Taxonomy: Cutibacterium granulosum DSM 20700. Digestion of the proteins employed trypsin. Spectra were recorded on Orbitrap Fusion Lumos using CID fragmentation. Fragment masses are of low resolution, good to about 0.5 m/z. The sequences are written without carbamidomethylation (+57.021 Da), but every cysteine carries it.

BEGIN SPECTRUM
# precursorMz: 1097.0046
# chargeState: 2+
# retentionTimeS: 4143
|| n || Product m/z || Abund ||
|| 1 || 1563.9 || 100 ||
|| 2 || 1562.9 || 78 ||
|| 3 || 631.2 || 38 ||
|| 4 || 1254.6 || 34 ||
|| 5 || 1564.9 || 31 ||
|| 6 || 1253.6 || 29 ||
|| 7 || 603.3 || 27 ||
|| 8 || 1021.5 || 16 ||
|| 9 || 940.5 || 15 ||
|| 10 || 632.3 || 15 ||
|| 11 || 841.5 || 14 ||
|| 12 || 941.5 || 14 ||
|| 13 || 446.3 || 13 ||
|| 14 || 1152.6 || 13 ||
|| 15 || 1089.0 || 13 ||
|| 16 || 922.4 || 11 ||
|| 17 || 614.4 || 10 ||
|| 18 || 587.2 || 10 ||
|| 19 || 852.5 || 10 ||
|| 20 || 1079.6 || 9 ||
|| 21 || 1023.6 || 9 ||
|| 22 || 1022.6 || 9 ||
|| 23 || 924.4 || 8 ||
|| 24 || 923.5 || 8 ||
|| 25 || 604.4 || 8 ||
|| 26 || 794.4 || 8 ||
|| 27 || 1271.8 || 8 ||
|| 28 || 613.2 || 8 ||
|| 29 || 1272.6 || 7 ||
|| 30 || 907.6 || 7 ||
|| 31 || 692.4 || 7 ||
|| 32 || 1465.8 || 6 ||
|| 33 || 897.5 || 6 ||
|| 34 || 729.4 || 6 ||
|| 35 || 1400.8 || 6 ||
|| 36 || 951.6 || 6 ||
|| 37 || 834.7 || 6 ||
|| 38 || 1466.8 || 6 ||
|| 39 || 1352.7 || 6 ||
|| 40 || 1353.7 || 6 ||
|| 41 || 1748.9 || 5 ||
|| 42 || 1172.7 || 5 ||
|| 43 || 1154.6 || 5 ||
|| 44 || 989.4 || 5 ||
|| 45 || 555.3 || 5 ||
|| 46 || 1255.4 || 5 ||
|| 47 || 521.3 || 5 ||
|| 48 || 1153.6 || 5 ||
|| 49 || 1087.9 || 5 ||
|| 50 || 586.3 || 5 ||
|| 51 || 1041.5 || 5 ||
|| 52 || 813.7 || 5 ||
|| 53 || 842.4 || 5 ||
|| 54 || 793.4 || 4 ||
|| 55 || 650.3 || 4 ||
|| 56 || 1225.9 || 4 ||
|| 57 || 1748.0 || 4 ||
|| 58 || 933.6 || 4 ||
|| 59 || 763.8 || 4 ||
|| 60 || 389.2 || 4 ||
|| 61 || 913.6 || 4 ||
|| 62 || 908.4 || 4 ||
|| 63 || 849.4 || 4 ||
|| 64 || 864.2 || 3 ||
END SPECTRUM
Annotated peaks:
m/z 446.3: y4
m/z 587.2: b10^2+
m/z 603.3: a5
m/z 613.2: b5-H2O
m/z 614.4: b5-NH3
m/z 631.2: b5
m/z 632.3: b5 isotope
m/z 692.4: y6
m/z 793.4: y7
m/z 841.5: b7
m/z 842.4: b7 isotope
m/z 907.6: y16^2+
m/z 922.4: y8
m/z 940.5: b8
m/z 1021.5: y9
m/z 1022.6: y9 isotope
m/z 1023.6: b9-H2O
m/z 1041.5: b9
m/z 1089.0: parent-NH3^2+
m/z 1152.6: y10
m/z 1153.6: y10 isotope
m/z 1154.6: b10-H2O
m/z 1172.7: b10
m/z 1253.6: y11
m/z 1254.6: b11-NH3
m/z 1255.4: b11-NH3 isotope
m/z 1271.8: b11
m/z 1272.6: b11 isotope
m/z 1352.7: y12
m/z 1353.7: y12 isotope
m/z 1400.8: b12
m/z 1465.8: y13
m/z 1466.8: y13 isotope
m/z 1562.9: y14
m/z 1748.0: b15
Best hit: SEYNHPLVTMVETMDEAAR - very high
PTMs: none
Calculated mass: 2191.9878 Da
Mass error: +3.1 ppm
Bond coverage: 11 of 18
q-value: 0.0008
Taxon: Cutibacterium granulosum
Precursor neutral mass: 2191.995 Da
Residues the ladder does not order: S1-Y3, N4-H5, M14-D15, E16-R19